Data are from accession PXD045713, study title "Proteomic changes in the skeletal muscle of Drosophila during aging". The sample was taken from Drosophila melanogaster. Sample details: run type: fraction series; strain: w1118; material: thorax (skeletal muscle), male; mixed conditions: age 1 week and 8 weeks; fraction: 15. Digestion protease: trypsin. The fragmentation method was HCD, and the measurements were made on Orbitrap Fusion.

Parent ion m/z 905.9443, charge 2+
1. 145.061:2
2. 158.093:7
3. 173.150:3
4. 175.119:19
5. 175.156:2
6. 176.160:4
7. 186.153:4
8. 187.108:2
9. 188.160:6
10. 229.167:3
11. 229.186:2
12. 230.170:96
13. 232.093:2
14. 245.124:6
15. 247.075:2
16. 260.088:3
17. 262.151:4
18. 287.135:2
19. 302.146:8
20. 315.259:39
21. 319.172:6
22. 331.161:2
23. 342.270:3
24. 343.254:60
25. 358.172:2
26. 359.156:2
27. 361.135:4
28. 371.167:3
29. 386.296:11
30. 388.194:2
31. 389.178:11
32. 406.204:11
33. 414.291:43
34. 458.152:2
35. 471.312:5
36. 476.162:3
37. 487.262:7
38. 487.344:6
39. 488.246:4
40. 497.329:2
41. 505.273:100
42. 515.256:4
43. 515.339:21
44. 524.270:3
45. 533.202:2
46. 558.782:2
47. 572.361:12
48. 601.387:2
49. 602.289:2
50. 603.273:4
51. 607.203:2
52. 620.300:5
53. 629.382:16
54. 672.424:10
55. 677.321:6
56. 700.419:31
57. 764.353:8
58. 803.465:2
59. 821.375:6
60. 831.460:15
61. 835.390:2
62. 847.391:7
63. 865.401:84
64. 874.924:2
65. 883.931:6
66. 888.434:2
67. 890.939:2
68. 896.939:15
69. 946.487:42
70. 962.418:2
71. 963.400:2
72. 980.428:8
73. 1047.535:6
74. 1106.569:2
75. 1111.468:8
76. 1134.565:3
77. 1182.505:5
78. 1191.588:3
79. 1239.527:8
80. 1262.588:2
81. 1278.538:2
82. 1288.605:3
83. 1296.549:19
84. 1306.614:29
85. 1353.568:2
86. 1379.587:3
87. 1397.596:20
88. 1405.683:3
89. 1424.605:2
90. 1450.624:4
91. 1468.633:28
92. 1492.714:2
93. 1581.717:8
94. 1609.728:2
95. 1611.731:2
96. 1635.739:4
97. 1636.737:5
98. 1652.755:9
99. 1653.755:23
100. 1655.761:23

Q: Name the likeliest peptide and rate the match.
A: (+229.16)-LATGGAMDTSGDVSGSR, very strong, 99%

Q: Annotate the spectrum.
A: 505.273 y5 | 230.170 intact tag | 865.401 y9 | 343.254 b1 | 414.291 b2 | 946.487 b8 | 315.259 a1 | 700.419 b6 | 1306.614 b12 | 1468.633 y16 | 515.339 b3 | 1397.596 y15 | 1296.549 y14 | 175.119 y1 | 629.382 b5 | 831.460 b7 | 896.939 precursor-18^2 | 572.361 b4 | 406.204 y4 | 389.178 y4-17 | 386.296 a2 | 672.424 a6 | 764.353 y8 | 980.428 y10 | 1239.527 y13 | 302.146 y3-17 | 1111.468 y11 | 847.391 y9-18 | 158.093 y1-17 | 487.262 y5-18 | 487.344 a3 | 677.321 y7 | 319.172 y3 | 1047.535 b9 | 245.124 y2-17 | 1182.505 y12 | 620.300 y6 | 603.273 y6-17 | 488.246 y5-17 | 262.151 y2 | 1450.624 y16-18 | 361.135 int DTSG | 1134.565 b10 | 260.088 int SGD | 1379.587 y15-18 | 1288.605 b12-18 | 1405.683 b13 | 1191.588 b11 | 803.465 a7 | 601.387 a5 | 497.329 b3-18 | 963.400 y10-17 | 359.156 int SGDV | 1278.538 y14-18 | 331.161 int VSGS | 388.194 y4-18 | 962.418 y10-18 | 602.289 y6-18 | 187.108 int VS | 287.135 int ATGG | 1106.569 a10 | 1492.714 b14 | 247.075 int MD | 232.093 int SGS | 145.061 int SG

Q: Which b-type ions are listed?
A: b1, b2, b3, b4, b5, b6, b7, b8, b9, b10, b11, b12, b13 and b14.

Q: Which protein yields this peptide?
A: Longitudinals lacking protein, isoform G (lola, P42283), residues 153 to 169 (not unique: other genes encoding it, 1).